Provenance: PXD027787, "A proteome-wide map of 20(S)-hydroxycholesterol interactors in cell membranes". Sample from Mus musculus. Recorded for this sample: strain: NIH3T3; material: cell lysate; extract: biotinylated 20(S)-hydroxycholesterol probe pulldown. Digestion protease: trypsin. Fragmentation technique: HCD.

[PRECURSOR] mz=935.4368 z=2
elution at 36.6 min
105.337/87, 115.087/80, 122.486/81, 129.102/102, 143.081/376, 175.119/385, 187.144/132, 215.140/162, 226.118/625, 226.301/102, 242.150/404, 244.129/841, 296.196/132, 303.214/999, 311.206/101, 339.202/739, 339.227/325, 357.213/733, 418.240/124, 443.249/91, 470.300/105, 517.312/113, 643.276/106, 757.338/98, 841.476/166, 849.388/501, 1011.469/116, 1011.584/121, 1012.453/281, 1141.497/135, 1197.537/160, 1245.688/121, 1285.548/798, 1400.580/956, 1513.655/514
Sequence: [+43.0058]-VTLLDGSEYGC[+57.0215]DVDKR
Confidence: 0.90
Chemical formula: C77H124N22O30S; Matched intensity: 82%; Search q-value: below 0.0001; Measured neutral mass: 1868.859 Da; Order not shown by the fragments: G6-S7, G10-D12
Identified fragments: a(1) (115.087), b(1) (143.081), y(1) (175.119), internal-TL-CO (187.144), internal-TL (215.140), b(2)-H2O (226.118), b(2) (244.129), y(2) (303.214), b(3)-H2O (339.202), b(3) (357.213), y(3) (418.240), internal-TLLD (443.249), b(4) (470.300), y(4) (517.312), y(11)^2+ (643.276), y(13)^2+ (757.338), y(7) (849.388), y(8) (1012.453), y(9) (1141.497), y(11) (1285.548), y(12) (1400.580), y(13) (1513.655)